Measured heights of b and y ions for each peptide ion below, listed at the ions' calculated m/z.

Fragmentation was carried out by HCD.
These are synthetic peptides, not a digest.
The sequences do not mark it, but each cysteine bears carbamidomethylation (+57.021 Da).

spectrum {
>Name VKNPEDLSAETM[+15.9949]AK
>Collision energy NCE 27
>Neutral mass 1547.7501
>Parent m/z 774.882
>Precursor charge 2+
        m/z  Intensität   Zuordnung
===================================
    147.113           3          y1
    218.150           3          y2
    228.171          49          b2
    342.214          62          b3
    365.185           3          y3
    466.233           7          y4
    595.276           5          y5
    604.279          14       y11++
    661.301          29       y12++
    666.311           8       b12++
    666.313           8          y6
    683.336          13          b6
    725.348          23       y13++
    753.345          20          y7
    866.429          16          y8
    981.456          12          y9
   1083.532           4         b10
   1110.498           4         y10
   1207.551         100         y11
   1321.594          49         y12
   1402.652           3         b13
}

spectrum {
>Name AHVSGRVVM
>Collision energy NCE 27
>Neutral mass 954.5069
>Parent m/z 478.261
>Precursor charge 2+
        m/z  Intensität   Zuordnung
===================================
    150.058           4          y1
    209.103          91          b2
    249.127           1          y2
    304.667           1        b6++
    308.172          23          b3
    354.201           5        b7++
    395.204           3          b4
    403.735          11        b8++
    442.742          32        y8++
    504.296           2          y4
    561.318           7          y5
    648.350          65          y6
    747.418         100          y7
    806.463           3          b8
}

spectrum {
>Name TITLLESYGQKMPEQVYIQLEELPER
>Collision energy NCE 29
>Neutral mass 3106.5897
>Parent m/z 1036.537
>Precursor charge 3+
        m/z  Intensität   Zuordnung
===================================
    175.119          28          y1
    215.139          31          b2
    316.187          26          b3
    401.214         100          y3
    429.271          26          b4
    514.298          48          y4
    542.355          13          b5
    617.838           9       b11++
    643.341          48          y5
    671.397           8          b6
    758.429          13          b7
    772.384          69          y6
    860.435          19       b15++
    871.952          20       y14++
    885.468          77          y7
    909.969          19       b16++
    937.472          17       y15++
    978.514          10          b9
   1001.519          17       y16++
   1013.526          92          y8
   1094.059          22       y18++
   1106.573          10         b10
   1126.610          61          y9
   1175.591          20       y19++
   1219.107          23       y20++
   1283.628          39       y21++
   1289.674          88         y10
   1340.170          23       y22++
   1365.708          71         b12
   1388.742          22         y11
   1447.236          25       y24++
   1591.804          13         b14
   1742.896          35         y14
}

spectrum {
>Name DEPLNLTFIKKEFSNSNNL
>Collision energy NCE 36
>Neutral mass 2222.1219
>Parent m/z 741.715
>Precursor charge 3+
        m/z  Intensität   Zuordnung
===================================
    132.102          25          y1
    245.077         100          b2
    246.145          23          y2
    342.130          14          b3
    360.188           5          y3
    447.220           3          y4
    455.214           2          b4
    561.263           2          y5
    650.369           1       b11++
    682.341           3          b6
    720.878           2       y12++
    788.424           2       b13++
    827.944           2       y14++
    884.965           8       y15++
    941.507           7       y16++
    990.033          23       y17++
   1052.501           4          y9
   1180.596           4         y10
   1293.680           3         y11
}

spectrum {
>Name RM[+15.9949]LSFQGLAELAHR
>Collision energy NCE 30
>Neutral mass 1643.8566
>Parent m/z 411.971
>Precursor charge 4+
        m/z  Intensität   Zuordnung
===================================
    152.576           4        b2++
    175.119          53          y1
    248.653           6        y4++
    252.634          20        b4++
    304.144          29          b2
    312.178          39          y2
    313.174          11        y5++
    348.693          37        y6++
    383.215          78          y3
    405.235           4        y7++
    417.228          40          b3
    433.746          25        y8++
    496.299          80          y4
    504.260          83          b4
    625.342          60          y5
    651.328          41          b5
    696.379         100          y6
    809.463          12          y7
    866.484          20          y8
}

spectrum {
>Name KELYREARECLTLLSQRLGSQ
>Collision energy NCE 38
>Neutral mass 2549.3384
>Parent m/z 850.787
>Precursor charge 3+
        m/z  Intensität   Zuordnung
===================================
    147.076         100          y1
    234.108          22          y2
    258.145          23          b2
    371.229           8          b3
    404.214           6          y4
    523.791           7        b8++
    534.292           5          b4
    560.315          11          y5
    588.312          12        b9++
    668.327           9       b10++
    688.372           5       y12++
    688.374           5          y6
    690.393          17          b5
    775.393          59       b12++
    775.406          59          y7
    819.436          15          b6
    831.935          23       b13++
    866.462          28       y15++
    888.477          60       b14++
    888.490          60          y8
    930.983           9       y16++
    931.993          13       b15++
    996.023          13       b16++
   1001.574          30          y9
   1102.621          26         y10
   1215.706           7         y11
}

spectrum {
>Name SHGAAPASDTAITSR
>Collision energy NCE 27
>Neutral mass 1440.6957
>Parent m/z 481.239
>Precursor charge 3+
        m/z  Intensität   Zuordnung
===================================
    175.119           6          y1
    225.098          20          b2
    238.645           4        y4++
    261.127          38        b6++
    262.151           9          y2
    274.164           1        y5++
    282.120           4          b3
    296.646           9        b7++
    324.687           3        y6++
    340.162           8        b8++
    353.157          14          b4
    363.199          61          y3
    397.675           7        b9++
    424.194          75          b5
    448.199          20       b10++
    476.283         100          y4
    483.717           2       b11++
    509.762           1       y10++
    521.247           5          b6
    547.320          70          y5
    590.783           1       b13++
    592.284          42          b7
    648.367          41          y6
    679.316          13          b8
    763.394          19          y7
    794.343          22          b9
    850.427          12          y8
    895.390           2         b10
    921.464           3          y9
    966.428           9         b11
}

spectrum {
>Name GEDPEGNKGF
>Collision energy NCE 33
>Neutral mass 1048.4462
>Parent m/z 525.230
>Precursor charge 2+
        m/z  Intensität   Zuordnung
===================================
    166.086          14          y1
    187.071          56          b2
    223.108           9          y2
    302.098          22          b3
    351.203          12          y3
    374.685         100        y7++
    399.151           4          b4
    432.198          11        y8++
    465.246           4          y4
    522.267          37          y5
    528.194           2          b5
    651.310          26          y6
    699.258           1          b7
    748.362          71          y7
    863.389          15          y8
    884.374           2          b9
}

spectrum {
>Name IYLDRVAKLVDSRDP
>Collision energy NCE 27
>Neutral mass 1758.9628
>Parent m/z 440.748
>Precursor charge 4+
        m/z  Intensität   Zuordnung
===================================
    116.071           2          y1
    231.098           1          y2
    277.155           4          b2
    344.667           1        y6++
    387.199           1          y3
    401.209           1        y7++
    419.242           3      y11+++
    457.584           3      y12+++
    465.256           1        y8++
    474.231          11          y4
    480.287          12        b8++
    495.279          52      y13+++
    500.775           1        y9++
    548.974           1      b14+++
    549.634         100      y14+++
    550.309          31       y10++
    589.258          24          y5
    628.359           1       y11++
    685.873           4       y12++
    688.326          17          y6
    742.415           3       y13++
    801.410           6          y7
    929.505           1          y8
    959.567           1          b8
}

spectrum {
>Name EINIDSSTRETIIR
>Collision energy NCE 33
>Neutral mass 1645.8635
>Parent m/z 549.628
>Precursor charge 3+
        m/z  Intensität   Zuordnung
===================================
    175.119          10          y1
    243.134           5          b2
    288.203           1          y2
    357.177           3          b3
    394.243           1        y6++
    401.287           1          y3
    444.767           3        y7++
    470.261           1          b4
    488.283           6        y8++
    502.335           3          y4
    531.799          54        y9++
    589.312         100       y10++
    631.377           2          y5
    645.854          30       y11++
    702.876          83       y12++
    759.418           2       y13++
}